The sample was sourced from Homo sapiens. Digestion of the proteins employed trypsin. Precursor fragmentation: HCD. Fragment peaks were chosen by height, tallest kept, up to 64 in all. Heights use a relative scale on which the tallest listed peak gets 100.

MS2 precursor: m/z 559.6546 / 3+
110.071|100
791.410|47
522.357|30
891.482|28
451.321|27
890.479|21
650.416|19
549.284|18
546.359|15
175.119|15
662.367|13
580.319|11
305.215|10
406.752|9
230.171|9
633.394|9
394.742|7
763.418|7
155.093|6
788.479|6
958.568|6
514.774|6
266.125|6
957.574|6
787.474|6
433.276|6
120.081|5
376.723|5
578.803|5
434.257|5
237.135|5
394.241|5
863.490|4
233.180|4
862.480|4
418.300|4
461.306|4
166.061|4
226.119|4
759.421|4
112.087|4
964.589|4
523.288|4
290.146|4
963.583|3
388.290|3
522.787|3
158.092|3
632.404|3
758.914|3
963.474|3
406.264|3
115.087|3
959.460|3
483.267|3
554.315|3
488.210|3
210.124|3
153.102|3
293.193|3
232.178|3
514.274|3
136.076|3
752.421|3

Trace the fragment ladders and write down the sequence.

Charge 3+ and m/z 559.6546 put the neutral mass of the precursor at 1675.942 Da.

The y-ion series, read from the C-terminus, with a start of 19.018 (water plus a proton):
y1 451.321: +432.303 = K(+304.21)
y2 522.357: +71.036 = A
y3 650.416: +128.059 = Q
y4 787.474: +137.058 = H
Difference between MH+ and the last y ion: 889.48 = a stretch of undetermined residues

b series (read from the N-terminus; start 1.007, a proton):
b1 434.257: +433.250 = E with the terminal +304.21
b2 549.284: +115.027 = D
b3 662.367: +113.083 = L/I
b4 791.410: +129.043 = E
b5 890.479: +99.069 = V

The matching sequence is [TMTpro]-EDLEVHQAK[TMTpro], which has a calculated mass of 1675.939 Da. The mass differences alone cannot distinguish L from I.

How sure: firm, 99%
Ions assigned: imm(H) at 110.071, b4 at 791.410, y2 at 522.357, y1 at 451.321, b5 at 890.479, y3 at 650.416, b2 at 549.284, b3 at 662.367, intact tag at 305.215, y3-17 at 633.394, a4 at 763.418, HQ internal at 266.125, y4 at 787.474, b1 at 434.257, VH internal at 237.135, y4(2+) at 394.241, a5 13C at 863.490, a5 at 862.480, y3-18 at 632.404, a1 at 406.264, b6(2+) at 514.274